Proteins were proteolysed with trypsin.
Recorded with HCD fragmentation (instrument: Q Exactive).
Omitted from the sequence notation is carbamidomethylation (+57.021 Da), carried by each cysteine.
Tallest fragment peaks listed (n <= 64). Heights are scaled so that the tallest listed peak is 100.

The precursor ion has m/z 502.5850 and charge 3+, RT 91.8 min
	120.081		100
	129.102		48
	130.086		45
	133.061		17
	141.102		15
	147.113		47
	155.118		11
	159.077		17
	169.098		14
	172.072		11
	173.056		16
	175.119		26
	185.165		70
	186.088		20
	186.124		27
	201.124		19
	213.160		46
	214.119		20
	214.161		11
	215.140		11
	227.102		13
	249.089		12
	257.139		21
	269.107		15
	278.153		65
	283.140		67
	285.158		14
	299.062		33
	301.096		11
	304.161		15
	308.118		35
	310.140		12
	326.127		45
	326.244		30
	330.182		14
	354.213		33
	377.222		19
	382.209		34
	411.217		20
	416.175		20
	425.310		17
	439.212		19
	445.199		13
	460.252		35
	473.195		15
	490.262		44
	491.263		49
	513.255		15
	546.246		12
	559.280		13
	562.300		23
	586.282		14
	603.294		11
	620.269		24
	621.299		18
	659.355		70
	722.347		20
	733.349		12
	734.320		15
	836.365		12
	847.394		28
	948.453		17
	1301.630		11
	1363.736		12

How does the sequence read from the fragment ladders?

Precursor neutral mass is 1504.733 Da (m/z 502.5850, charge state 3+).

From the C-terminus, the y series, with water plus one proton (19.018) as its origin:
y1 147.113: +128.095 = K
y2 278.153: +131.040 = M
y3 377.222: +99.069 = V
y4 491.263: +114.041 = N
y5 562.300: +71.037 = A
y6 659.355: +97.055 = P
Remaining mass between the last y ion and MH+: 846.39 = an unread stretch

b-ion ladder, read starting at the N-terminus, from a single proton (1.007):
b(n) 439.212: +438.205 = an unread stretch
b(n) 586.282: +147.070 = F
b(n) 733.349: +147.067 = F
b(n) 847.394: +114.045 = N

Reading, N- to C-terminus: <438.205>FFNPANVMK (unresolved stretches are given as masses).

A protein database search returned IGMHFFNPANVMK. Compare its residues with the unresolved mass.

438.205 Da is IGMH, whose residues add up to 438.205.
Whole peptide: calculated 1504.732 Da, measured 1504.733.

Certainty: 0.99
Fragment matches:
120.081	immonium F
129.102	y(1)-H2O
130.086	y(1)-NH3
147.113	y(1)
278.153	y(2)
283.140	internal NPA
285.158	internal ANV
326.127	internal GMH
330.182	y(6) 2+
377.222	y(3)
382.209	internal PANV
411.217	a(4)
416.175	internal MHF
439.212	b(4)
473.195	internal GMHF
491.263	y(4)
546.246	internal HFFN
562.300	y(5)
586.282	b(5)
659.355	y(6)
733.349	b(6)
847.394	b(7)